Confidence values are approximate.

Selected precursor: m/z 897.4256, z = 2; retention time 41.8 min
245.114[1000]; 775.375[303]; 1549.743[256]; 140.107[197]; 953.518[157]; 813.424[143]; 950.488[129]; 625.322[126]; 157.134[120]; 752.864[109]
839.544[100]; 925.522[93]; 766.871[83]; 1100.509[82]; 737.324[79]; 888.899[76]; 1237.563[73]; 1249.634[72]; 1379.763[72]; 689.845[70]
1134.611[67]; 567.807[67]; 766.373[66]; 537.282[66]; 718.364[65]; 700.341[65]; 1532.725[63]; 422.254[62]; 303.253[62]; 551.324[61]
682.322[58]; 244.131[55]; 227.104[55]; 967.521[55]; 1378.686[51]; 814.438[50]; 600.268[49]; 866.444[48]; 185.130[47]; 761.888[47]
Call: ALQHSYLHK[Propionyl]DEGNPE (90%)
Formula: C78H116N22O27
Calculated monoisotopic mass: 1792.8380 Da
Matched intensity: 65%
Bond coverage: 10 of 14
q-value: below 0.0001
Taxon: Homo sapiens
Measured neutral mass: 1792.837 Da
Annotation: 157.134 [a2+], 185.130 [b2+], 227.104 [y2-H2O+], 245.114 [y2+], 537.282 [b5+], 567.807 [b9++], 625.322 [b10++], 689.845 [b11++], 700.341 [b6+], 718.364 [b12++], 766.373 [b13-H2O++], 766.871 [b13-NH3++], 775.375 [b13++], 813.424 [b7+], 950.488 [b8+], 1134.611 [b9+], 1249.634 [b10+], 1378.686 [b11+], 1532.725 [b13-NH3+], 1549.743 [b13+]

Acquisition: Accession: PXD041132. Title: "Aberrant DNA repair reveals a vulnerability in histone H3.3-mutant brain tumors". The sample analysed here came from Homo sapiens. The sample: strain: U2OS; material: cells (histone gel bands from total extract). Proteins were proteolysed with trypsin. Fragmentation by HCD; spectra measured on Q Exactive HF.